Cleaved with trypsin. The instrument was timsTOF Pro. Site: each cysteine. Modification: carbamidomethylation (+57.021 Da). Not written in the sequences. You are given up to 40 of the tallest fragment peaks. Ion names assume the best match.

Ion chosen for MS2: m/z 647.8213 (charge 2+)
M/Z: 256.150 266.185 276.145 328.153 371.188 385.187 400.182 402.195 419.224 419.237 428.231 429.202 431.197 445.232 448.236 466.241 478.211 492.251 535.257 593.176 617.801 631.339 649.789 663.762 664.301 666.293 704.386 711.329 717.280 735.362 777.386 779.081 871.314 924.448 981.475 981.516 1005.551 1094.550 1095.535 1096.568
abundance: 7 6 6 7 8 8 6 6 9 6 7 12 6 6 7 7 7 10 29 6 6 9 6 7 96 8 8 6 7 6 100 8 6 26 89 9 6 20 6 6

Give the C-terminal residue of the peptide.
R, arginine.

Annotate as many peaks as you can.
b4 371.188
y3-NH3 431.197
y3 448.236
y4 535.257
b6 631.339
y5 664.301
y6 777.386
y7 924.448
y8 981.475
y9 1094.550

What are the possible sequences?
AELGFLESCLR 99%

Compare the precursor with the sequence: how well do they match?
The error is -8.2 ppm, given a calculated m/z of 647.8266.

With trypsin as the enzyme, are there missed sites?
Missed sites: 0.

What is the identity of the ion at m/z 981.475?
m/z 981.475 corresponds to y8, i.e. the last 8 residues (GFLESCLR), charge 1+.

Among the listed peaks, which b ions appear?
b4 and b6.